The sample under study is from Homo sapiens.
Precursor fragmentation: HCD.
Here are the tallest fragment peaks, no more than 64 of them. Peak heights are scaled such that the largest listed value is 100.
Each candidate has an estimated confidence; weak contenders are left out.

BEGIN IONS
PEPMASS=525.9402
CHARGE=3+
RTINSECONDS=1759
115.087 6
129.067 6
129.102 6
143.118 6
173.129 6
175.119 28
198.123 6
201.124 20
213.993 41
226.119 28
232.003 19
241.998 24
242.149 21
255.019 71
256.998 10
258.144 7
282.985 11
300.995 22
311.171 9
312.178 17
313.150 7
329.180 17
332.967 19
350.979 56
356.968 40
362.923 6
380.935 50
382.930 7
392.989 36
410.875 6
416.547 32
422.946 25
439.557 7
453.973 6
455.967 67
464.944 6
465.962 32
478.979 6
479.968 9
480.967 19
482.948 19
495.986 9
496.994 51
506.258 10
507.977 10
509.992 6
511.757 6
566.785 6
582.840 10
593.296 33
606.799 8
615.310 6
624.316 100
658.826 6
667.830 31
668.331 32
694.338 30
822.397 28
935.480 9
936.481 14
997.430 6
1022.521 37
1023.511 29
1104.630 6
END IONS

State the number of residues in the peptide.
The peptide is 15 residues long.

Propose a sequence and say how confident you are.
AGLSPQSLQTSGHHR
Assignment confidence: 99%

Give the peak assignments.
y1 = 175.12; y2 = 312.18; y4 = 506.26; y5 = 593.30; y6 = 694.34; y7 = 822.40; y8 = 935.48; y9 = 1022.52; y9²⁺ = 511.76; y11²⁺ = 624.32; y12²⁺ = 667.83; b2 = 129.07; b3 = 242.15; b4 = 329.18; y10-H2O²⁺ = 566.79; y11-H2O²⁺ = 615.31; y12-H2O²⁺ = 658.83; b4-H2O = 311.17; GLS internal = 258.14; SPQ internal = 313.15; y12²⁺ iso1 = 668.33

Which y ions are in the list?
y1, y2, y4, y5, y6, y7, y8, y9, y11 and y12.

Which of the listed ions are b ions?
b2, b3 and b4.

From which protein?
Aurora kinase A- and ninein-interacting protein (AUNIP, Q9H7T9), residues 130 to 144.